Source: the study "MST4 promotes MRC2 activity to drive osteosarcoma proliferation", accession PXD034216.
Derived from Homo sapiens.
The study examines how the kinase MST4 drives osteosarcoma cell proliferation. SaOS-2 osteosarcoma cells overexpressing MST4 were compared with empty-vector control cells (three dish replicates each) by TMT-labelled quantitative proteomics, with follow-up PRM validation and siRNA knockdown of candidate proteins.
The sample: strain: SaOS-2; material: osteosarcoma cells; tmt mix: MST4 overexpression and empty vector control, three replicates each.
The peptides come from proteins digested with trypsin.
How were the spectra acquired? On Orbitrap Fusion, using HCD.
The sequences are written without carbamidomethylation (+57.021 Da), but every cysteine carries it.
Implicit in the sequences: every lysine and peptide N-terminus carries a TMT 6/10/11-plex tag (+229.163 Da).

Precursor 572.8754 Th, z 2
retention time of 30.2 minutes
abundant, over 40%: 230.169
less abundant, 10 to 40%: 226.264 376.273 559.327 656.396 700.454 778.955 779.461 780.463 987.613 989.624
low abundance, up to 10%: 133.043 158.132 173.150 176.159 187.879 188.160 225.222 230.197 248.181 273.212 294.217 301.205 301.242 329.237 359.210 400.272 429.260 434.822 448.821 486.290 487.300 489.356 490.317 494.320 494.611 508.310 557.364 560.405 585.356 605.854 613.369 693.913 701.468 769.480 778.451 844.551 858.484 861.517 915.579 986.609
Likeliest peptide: AQGVAIK
P(correct): 99%
Mods: only the fixed ones
Matched intensity: 38%
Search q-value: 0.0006
Organism: Homo sapiens
Precursor neutral mass: 1143.736 Da
Order taken from the database: none
Labelled peaks:
  376.273 y1 +K
  489.356 y2 +I
  560.405 y3 +A
  844.551 y6 +QGV
  301.205 b1 +A
  429.260 b2 +Q
  486.290 b3 +G
  585.356 b4 +V
  656.396 b5 +A
  769.480 b6 +I
  273.212 a1
  557.364 a4
  230.169 cleaved tag